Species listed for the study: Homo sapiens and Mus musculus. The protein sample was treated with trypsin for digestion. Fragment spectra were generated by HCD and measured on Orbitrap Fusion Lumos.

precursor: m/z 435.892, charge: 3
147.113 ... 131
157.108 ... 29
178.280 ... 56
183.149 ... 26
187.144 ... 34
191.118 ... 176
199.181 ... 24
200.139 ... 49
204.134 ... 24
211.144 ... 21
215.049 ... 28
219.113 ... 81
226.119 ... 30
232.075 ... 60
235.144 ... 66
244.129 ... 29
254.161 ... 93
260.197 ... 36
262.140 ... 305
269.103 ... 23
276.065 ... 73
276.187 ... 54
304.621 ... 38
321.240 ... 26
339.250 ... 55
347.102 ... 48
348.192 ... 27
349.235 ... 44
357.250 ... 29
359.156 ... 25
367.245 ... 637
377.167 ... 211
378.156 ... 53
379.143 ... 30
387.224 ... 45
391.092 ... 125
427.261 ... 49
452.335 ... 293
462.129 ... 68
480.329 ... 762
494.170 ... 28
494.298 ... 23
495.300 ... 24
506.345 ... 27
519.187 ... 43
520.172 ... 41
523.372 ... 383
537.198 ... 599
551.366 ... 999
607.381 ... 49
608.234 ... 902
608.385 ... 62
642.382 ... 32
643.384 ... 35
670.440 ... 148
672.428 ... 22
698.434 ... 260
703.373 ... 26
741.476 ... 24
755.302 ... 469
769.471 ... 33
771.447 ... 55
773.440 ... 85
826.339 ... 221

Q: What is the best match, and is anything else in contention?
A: RPLLAFAC(cam)DDK, 0.99

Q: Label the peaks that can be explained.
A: y1 147.113, y2 262.140, y3 377.167, y4 537.198, y4(2+) 269.103, y5 608.234, y5(2+) 304.621, y6 755.302, y6(2+) 378.156, y7 826.339, b2 254.161, b3 367.245, b4 480.329, b5 551.366, b5(2+) 276.187, b6 698.434, b7 769.471, y2-H2O 244.129, y3-H2O 359.156, y4-H2O 519.187, y4-NH3 520.172, b3-H2O 349.235, a3 339.250, a4 452.335, a5 523.372, a6 670.440, a7 741.476, internal-PL-CO 183.149, internal-AF-CO 191.118, internal-PL 211.144, internal-AF 219.113, internal-AC(cam) 232.075, internal-C(cam)D 276.065, internal-AC(cam)D 347.102, internal-FAC(cam) 379.143, internal-C(cam)DD 391.092, internal-AC(cam)DD 462.129, internal-FAC(cam)D 494.170

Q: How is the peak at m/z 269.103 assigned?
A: Ion: y4(2+). m/z: 269.103. Corresponds to the last 4 residues (CDDK), charge 2+.

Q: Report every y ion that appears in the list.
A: y1, y2, y3, y4, y5, y6 and y7.

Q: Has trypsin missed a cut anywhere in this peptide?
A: There are none.